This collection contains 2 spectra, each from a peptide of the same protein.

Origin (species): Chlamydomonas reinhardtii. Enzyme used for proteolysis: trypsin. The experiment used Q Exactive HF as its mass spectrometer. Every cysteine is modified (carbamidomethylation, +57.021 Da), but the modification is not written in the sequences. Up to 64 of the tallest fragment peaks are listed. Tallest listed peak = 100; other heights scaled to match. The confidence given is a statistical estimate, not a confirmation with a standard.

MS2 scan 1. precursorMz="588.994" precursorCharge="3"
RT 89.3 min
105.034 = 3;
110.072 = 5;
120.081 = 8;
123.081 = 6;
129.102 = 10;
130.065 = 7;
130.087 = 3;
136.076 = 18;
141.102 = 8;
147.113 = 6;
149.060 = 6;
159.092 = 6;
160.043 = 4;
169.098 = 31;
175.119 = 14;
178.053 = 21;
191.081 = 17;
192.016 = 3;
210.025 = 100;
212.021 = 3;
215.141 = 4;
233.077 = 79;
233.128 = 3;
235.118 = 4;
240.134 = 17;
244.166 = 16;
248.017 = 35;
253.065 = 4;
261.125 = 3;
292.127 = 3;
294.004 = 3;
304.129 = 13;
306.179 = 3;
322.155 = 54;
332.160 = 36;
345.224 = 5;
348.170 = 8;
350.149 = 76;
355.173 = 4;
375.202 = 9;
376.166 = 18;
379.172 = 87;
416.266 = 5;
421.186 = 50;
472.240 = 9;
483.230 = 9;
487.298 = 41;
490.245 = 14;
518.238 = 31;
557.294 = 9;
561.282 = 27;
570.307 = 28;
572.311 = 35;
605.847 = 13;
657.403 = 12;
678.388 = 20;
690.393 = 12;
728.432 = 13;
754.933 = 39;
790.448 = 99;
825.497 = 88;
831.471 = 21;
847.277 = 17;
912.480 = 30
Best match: GQAEGVRELPAAVAAGLR
Confidence in the match: almost certain, 99%
Ions assigned: 175.119 y1, 345.224 y3, 416.266 y4, 487.298 y5, 657.403 y7, 728.432 y8, 825.497 y9, 754.933 y15²⁺, 790.448 y16²⁺, 240.134 internal PAA

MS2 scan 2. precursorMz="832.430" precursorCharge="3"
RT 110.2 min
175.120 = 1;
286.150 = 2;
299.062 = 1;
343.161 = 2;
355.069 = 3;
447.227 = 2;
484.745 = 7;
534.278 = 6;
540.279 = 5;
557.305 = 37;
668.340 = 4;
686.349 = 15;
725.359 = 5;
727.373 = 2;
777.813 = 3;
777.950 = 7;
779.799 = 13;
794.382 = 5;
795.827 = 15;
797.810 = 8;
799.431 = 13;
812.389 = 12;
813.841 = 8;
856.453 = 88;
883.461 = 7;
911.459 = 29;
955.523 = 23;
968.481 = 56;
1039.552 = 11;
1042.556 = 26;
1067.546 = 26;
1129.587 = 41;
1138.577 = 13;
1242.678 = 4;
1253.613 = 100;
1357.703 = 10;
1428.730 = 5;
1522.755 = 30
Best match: (+42.01)-SRPTGPSSVGVADLSSVGIEPGVER
Confidence in the match: almost certain, 99%
Ions assigned: 175.120 y1, 557.305 y5, 686.349 y6, 799.431 y7, 856.453 y8, 955.523 y9, 1042.556 y10, 1129.587 y11, 1242.678 y12, 1357.703 y13, 1428.730 y14, 286.150 b2, 725.359 b7, 812.389 b8, 911.459 b9, 968.481 b10, 484.745 b10²⁺, 1067.546 b11, 534.278 b11²⁺, 1138.577 b12, 1253.613 b13, 727.373 b15²⁺, 540.279 y5-NH3, 668.340 y6-H2O, 794.382 b8-H2O, 447.227 b9-H2O²⁺, 1522.755 b16-H2O, 883.461 a9, 1039.552 a11, 343.161 internal TGPS

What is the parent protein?
1-alkyl-2-acetylglycerophosphocholine esterase (CHLRE_12g505400v5, A0A2K3D2Z9).

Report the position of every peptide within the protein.
SRPTGPSSVGVADLSSVGIEPGVER (2-26), GQAEGVRELPAAVAAGLR (239-256).

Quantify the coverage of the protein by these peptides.
The coverage comes to 43 of 495 residues, or 9%.